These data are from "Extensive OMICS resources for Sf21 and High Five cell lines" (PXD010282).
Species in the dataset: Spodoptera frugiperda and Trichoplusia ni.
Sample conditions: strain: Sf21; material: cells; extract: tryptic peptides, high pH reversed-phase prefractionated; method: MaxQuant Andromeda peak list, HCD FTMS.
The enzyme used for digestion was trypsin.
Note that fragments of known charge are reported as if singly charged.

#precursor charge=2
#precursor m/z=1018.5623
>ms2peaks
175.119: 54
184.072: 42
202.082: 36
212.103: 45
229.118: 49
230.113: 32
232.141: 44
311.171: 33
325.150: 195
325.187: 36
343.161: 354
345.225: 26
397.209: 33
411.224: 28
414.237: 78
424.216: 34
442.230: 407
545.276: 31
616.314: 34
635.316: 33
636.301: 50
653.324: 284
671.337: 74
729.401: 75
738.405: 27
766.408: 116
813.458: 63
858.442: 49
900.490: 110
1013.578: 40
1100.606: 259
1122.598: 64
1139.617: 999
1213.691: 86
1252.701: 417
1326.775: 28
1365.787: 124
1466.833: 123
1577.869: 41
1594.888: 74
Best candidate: (+27.99)-ISNVQTIIPALELANQQR - 90%
Mods: formylation on the N-terminus; Monoisotopic mass: 2035.1062 Da; Precursor error: +1.9 ppm; Observed mass: 2035.110 Da; Stretches of unproven order: I1-S2, P9-L11, N15-Q17
Annotation:
175.119 y1
184.072 int. SN-H2O
202.082 int. SN
212.103 int. QT-H2O
229.118 b2
230.113 int. QT
325.150 b3-H2O
343.161 b3
411.224 int. PALE
414.237 a4
424.216 b4-H2O
442.230 b4
545.276 y4
616.314 y5
653.324 b6-H2O
671.337 b6
729.401 y6
766.408 b7-H2O
858.442 y7
1122.598 y10-NH3
1139.617 y10
1252.701 y11
1365.787 y12
1466.833 y13
1577.869 y14-NH3
1594.888 y14